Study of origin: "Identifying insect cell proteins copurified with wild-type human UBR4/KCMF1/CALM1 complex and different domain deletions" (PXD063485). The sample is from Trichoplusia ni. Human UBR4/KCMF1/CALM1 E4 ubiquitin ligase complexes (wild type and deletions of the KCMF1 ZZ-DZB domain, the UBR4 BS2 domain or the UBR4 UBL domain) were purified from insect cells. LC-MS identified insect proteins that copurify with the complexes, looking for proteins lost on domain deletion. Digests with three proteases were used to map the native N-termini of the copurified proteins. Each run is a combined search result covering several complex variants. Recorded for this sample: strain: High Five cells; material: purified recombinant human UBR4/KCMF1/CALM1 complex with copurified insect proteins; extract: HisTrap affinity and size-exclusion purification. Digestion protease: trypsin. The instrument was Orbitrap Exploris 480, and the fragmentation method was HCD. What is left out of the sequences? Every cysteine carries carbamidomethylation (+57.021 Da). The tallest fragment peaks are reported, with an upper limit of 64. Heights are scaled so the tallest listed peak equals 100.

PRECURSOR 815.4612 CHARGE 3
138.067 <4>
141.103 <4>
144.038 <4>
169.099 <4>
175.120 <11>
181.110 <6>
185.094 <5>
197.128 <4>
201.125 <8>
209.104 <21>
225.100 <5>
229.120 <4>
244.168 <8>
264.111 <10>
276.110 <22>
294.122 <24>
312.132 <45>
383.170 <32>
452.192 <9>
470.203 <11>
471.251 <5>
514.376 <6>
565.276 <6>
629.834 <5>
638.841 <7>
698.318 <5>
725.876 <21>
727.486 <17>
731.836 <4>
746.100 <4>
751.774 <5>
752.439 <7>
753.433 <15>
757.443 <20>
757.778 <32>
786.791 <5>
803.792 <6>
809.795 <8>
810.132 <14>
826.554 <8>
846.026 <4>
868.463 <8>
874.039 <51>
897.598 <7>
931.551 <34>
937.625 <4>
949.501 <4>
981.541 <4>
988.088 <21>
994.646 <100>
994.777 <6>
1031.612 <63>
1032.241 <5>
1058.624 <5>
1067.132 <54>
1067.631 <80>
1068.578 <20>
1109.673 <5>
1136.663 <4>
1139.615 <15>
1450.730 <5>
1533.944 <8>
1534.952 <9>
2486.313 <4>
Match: SSHASLN(deam)GRPTLLDPAVNVLILR [99%]
PTMs: deamidation on N7
Elemental formula: C107H182N32O33
Mass error: +2.9 ppm
Intensity explained: 80%
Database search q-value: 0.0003
From protein: Pre-mRNA-splicing regulator female-lethal(2)D (LOC113505526, A0A7E5WU53)
Residues: 114-136
Species: Trichoplusia ni
Measured neutral mass: 2443.362 Da
Order not shown by the fragments: G8-R9, P10-L13, N18-V19
What each peak is:
138.067 <4> = none
141.103 <4> = PA-CO internal
144.038 <4> = none
169.099 <4> = PA internal
175.120 <11> = y(1)
181.110 <6> = HA-CO internal
185.094 <5> = none
197.128 <4> = none
201.125 <8> = SL internal
209.104 <21> = HA internal
225.100 <5> = SH internal
229.120 <4> = LN(deam) internal
244.168 <8> = none
264.111 <10> = none
276.110 <22> = none
294.122 <24> = b(3)-H2O
312.132 <45> = b(3)
383.170 <32> = b(4)
452.192 <9> = b(5)-H2O
470.203 <11> = b(5)
471.251 <5> = none
514.376 <6> = y(4)
565.276 <6> = b(6)-H2O
629.834 <5> = none
638.841 <7> = none
698.318 <5> = b(7)
725.876 <21> = b(14)^2
727.486 <17> = y(6)
731.836 <4> = none
746.100 <4> = none
751.774 <5> = none
752.439 <7> = none
753.433 <15> = none
757.443 <20> = y(21)^3
757.778 <32> = y(21)^3+i
786.791 <5> = none
803.792 <6> = none
809.795 <8> = p-NH3^3
810.132 <14> = p-NH3^3+i
826.554 <8> = y(7)
846.026 <4> = none
868.463 <8> = none
874.039 <51> = y(16)^2
897.598 <7> = y(8)
931.551 <34> = y(17)^2
937.625 <4> = none
949.501 <4> = none
981.541 <4> = none
988.088 <21> = y(18)^2
994.646 <100> = y(9)
994.777 <6> = none
1031.612 <63> = y(19)^2
1032.241 <5> = none
1058.624 <5> = y(20)-NH3^2
1067.132 <54> = y(20)^2
1067.631 <80> = y(20)^2+i
1068.578 <20> = none
1109.673 <5> = y(10)
1136.663 <4> = none
1139.615 <15> = none
1450.730 <5> = b(14)
1533.944 <8> = y(14)
1534.952 <9> = y(14)+i
2486.313 <4> = none